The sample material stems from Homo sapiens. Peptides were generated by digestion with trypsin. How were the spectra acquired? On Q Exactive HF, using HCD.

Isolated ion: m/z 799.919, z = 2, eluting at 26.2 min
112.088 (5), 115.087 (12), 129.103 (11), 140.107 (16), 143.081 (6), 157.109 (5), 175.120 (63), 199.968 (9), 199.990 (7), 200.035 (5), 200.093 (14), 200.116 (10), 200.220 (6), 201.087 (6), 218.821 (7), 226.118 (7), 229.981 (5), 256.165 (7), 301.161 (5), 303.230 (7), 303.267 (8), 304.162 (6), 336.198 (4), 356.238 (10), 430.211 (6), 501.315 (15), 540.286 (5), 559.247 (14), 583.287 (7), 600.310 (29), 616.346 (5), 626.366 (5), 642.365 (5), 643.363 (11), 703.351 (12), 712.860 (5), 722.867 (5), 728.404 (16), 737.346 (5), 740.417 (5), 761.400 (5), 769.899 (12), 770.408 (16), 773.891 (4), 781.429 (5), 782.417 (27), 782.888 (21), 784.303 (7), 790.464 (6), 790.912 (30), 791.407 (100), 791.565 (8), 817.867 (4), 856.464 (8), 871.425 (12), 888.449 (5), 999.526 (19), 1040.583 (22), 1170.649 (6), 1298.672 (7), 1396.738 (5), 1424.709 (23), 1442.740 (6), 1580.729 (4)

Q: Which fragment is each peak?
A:
175.12 → y(1)
304.16 → y(2)
600.31 → y(5)
728.40 → y(6)
856.46 → y(7)
1040.58 → y(8)
1298.67 → y(10)
301.16 → b(3)
559.25 → b(5)
871.43 → b(7)
999.53 → b(8)
1424.71 → b(12)
712.86 → b(12)++
157.11 → y(1)-H2O
583.29 → y(5)-NH3
790.91 → precursor-H2O++
791.41 → precursor-NH3++
201.09 → int. AE
226.12 → int. PQ
112.09 → immonium R-NH3

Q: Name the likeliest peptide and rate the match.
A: GSREEK[Propionyl]QKPQAER - high

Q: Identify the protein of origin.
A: Elongation factor 1-gamma (EEF1G, P26641), residues 236 to 248.